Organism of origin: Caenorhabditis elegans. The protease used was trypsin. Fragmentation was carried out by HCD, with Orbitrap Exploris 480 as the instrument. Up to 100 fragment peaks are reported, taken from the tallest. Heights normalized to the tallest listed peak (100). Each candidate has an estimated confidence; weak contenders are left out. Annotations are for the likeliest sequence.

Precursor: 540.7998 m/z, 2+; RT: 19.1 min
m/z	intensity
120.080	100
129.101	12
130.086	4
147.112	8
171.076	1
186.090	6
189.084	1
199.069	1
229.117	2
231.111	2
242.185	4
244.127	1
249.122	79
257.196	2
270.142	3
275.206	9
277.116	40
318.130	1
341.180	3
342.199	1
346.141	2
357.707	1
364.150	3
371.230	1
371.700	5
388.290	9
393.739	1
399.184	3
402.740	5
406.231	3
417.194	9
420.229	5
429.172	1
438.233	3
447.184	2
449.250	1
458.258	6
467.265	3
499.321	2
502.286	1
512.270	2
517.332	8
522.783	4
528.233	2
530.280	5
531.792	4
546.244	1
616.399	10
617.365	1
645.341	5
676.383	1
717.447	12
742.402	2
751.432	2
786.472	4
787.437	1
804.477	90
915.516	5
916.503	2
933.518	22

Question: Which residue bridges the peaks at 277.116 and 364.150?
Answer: The observed gap, 87.034, agrees with the residue mass of serine (S), 87.032.

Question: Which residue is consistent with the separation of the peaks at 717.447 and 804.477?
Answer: They sit 87.030 apart, and that matches serine (S) (residue mass 87.032).

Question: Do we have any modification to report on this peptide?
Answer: Modifications to report: none.

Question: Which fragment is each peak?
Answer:
147.112 → y1
275.206 → y2
388.290 → y3
517.332 → y4
616.399 → y5
717.447 → y6
804.477 → y7
402.740 → y7^2
933.518 → y8
467.265 → y8^2
277.116 → b2
364.150 → b3
129.101 → y1-18
130.086 → y1-17
257.196 → y2-18
499.321 → y4-18
786.472 → y7-18
393.739 → y7-18^2
915.516 → y8-18
458.258 → y8-18^2
346.141 → b3-18
447.184 → b4-18
249.122 → a2
531.792 → prec-18^2
171.076 → ST-18 internal
189.084 → ST internal
229.117 → VE internal
242.185 → LK internal
318.130 → EST internal
342.199 → VEL internal
371.230 → ELK internal
417.194 → ESTV internal
120.080 → immonium F

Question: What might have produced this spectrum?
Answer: FESTVELKK (almost certain, 99%)

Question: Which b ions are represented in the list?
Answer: b2 and b3.

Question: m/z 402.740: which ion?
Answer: The peak at m/z 402.740 comes from y7^2, that is, the last 7 residues (STVELKK), charge 2+.